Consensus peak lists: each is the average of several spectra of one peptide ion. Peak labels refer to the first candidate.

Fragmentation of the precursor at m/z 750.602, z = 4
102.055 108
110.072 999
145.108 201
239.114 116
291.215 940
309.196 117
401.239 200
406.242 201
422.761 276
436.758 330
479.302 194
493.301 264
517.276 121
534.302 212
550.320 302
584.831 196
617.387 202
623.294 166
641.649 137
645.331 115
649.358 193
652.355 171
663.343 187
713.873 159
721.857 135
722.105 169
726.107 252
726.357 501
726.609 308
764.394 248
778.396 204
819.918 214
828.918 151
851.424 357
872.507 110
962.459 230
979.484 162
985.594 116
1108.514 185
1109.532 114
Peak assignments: imm E 102.055, imm H 110.072, intact tag 145.108, internal-TH 239.114, y1+ 291.215, b3++ 309.196, b5++ 401.239, y2+ 406.242, b6++ 436.758, b7++ 493.301, y3-NH3+ 517.276, y3+ 534.302, b8++ 550.320, b9-H3PO4++ 584.831, b3+ 617.387, y9++ 623.294, y4-H2O+ 645.331, b10-H3PO4++ 649.358, y4+ 663.343, b11-H3PO4++ 713.873, precursor-H3PO4++++ 726.107, precursor-H3PO4++++ isotope 726.357, precursor-H3PO4++++ 2nd isotope 726.609, y5+ 764.394, b12-H3PO4++ 778.396, b13-H3PO4++ 828.918, y6+ 851.424, b6+ 872.507, y7-NH3+ 962.459, y7+ 979.484, b7+ 985.594, y8+ 1108.514, y8+ isotope 1109.532
Top candidate: [+144.1021]-AEK[+144.1021]PSALNS[+79.9663]EEETHEQSTEQDK[+144.1021], probability 0.99
Modified residues: an iTRAQ 4-plex tag on the N-terminus, an iTRAQ 4-plex tag on K3, phosphorylation on S9 and an iTRAQ 4-plex tag on K22; Elemental formula: C112[13C]9H196N32[15N]3O51P; Explained intensity: 86%; Bonds covered: 14 of 21; Protein match: SPARC-like protein 1 (Sparcl1, P70663); Location: 62-83; Organism: Mus musculus

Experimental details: Sample source (organism): Mus musculus. Fragmentation technique: HCD.